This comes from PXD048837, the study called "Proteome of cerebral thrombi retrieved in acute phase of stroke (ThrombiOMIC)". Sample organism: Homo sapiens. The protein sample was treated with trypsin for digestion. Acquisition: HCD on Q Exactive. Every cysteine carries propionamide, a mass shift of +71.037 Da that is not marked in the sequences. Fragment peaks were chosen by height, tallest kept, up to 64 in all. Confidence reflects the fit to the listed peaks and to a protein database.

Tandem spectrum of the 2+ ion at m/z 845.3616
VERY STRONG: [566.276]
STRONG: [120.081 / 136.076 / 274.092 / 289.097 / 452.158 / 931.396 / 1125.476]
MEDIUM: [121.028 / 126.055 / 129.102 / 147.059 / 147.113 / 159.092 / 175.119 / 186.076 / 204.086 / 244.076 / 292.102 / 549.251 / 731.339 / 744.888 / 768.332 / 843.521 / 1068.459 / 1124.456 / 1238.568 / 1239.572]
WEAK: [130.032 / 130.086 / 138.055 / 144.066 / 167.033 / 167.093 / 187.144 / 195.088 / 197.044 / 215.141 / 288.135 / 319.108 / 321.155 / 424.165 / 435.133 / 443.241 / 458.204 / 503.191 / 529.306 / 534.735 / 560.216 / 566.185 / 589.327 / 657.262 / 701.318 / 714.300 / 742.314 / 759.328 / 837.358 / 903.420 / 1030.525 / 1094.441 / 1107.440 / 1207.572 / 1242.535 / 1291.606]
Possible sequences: {"CNYLGHYSDPMYR": "firm, 99%"}
Modified residues: only the fixed ones
Formula: C74H104N20O22S2
Precursor error: +0.7 ppm
Backbone bonds with an ion: 8 of 12
Observed mass: 1688.709 Da
Stretches of unproven order: C1-N2, S8-D9, P10-Y12
Fragment ions:
- Y immonium, 136.076
- a1, 147.059
- internal GH-CO, 167.093
- y1, 175.119
- internal GH, 195.088
- b2, 289.097
- y2-NH3, 321.155
- a3, 424.165
- b3-NH3, 435.133
- b3, 452.158
- internal HYSD, 503.191
- y8++, 534.735
- y4-NH3, 549.251
- y4, 566.276
- y11++, 701.318
- b6, 759.328
- y6, 768.332
- y7, 931.396
- y8, 1068.459
- b9-NH3, 1107.440
- b9, 1124.456
- y9, 1125.476
- y10, 1238.568
- y10 isotope, 1239.572